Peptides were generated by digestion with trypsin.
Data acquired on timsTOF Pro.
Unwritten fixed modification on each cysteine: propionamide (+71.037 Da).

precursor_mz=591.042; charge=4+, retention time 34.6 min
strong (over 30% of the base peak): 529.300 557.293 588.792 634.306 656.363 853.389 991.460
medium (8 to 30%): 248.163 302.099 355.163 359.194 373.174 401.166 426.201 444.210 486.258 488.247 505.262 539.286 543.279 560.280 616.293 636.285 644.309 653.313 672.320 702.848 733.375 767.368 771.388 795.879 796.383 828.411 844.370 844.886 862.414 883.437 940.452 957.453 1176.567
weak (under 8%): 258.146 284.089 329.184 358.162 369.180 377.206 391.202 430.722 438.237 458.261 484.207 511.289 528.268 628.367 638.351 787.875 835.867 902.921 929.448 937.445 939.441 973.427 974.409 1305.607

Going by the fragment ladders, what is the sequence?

The precursor appears at m/z 591.042 with charge 4+; its neutral mass is 2360.139 Da.

y series, read from the C-terminus, beginning at water plus a proton (19.018):
y2 248.163: +229.145 = maybe K + T; order not shown
y3 377.206: +129.043 = E
y4 505.262: +128.056 = Q
y5 634.306: +129.044 = E
y6 733.375: +99.069 = V
y7 862.414: +129.039 = E
y8 991.460: +129.046 = E
y10 1176.567: +185.107 = maybe G + K; order not shown
y11 1305.607: +129.040 = E
Interval from the last y ion to the full peptide (MH+): 1055.54 = residues not identified by this step

Series: b; read from: N-terminus; start: a proton (1.007):
b2 258.146: +257.139 = maybe E + K, or R + T; order not shown
b3 373.174: +115.028 = D
b4 486.258: +113.084 = L/I
b5 557.293: +71.035 = A
b6 656.363: +99.070 = V
b7 771.388: +115.025 = perhaps D
b8 828.411: +57.023 = G
b9 957.453: +129.042 = E

b 957.453 plus y 1305.607 differs from the neutral mass plus two protons by 99.09 = V

The steps fix <gap 257.139>DLAV<gap 115.025>GEVE<gap 185.107>EEVEQE<gap 229.145>, where a mass stands for residues that they leave open. Read L as L or I.

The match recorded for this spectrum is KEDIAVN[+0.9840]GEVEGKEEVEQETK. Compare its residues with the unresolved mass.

257.139: KE, 257.138 by calculation
115.025: N[+0.9840], 115.027 by calculation
185.107: GK, 185.116 by calculation
229.145: TK, 229.143 by calculation
The whole peptide comes to 2360.123 Da, against 2360.139 measured.

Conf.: 99%
Ion assignments:
y2	248.16
b2	258.15
internal N[+0.9840]GE-H2O	284.09
internal N[+0.9840]GE	302.10
b3-H2O	355.16
internal EDI	358.16
y3-H2O	359.19
b3	373.17
y3	377.21
internal VN[+0.9840]GE	401.17
internal EGKE	444.21
a4	458.26
b4	486.26
y4	505.26
a5	529.30
b5-H2O	539.29
b5	557.29
y9 2+	560.28
y10 2+	588.79
y5-H2O	616.29
a6	628.37
y5	634.31
b6-H2O	638.35
y11-H2O 2+	644.31
y11 2+	653.31
b6	656.36
y12 2+	702.85
y6	733.38
y13 2+	767.37
b7	771.39
y14 2+	795.88
y14 2+ M+1	796.38
b8	828.41
y15-NH3 2+	844.89
y15 2+	853.39
y7	862.41
y16 2+	902.92
y17-H2O 2+	929.45
b9-H2O	939.44
b9	957.45
y8	991.46
y10	1176.57
y11	1305.61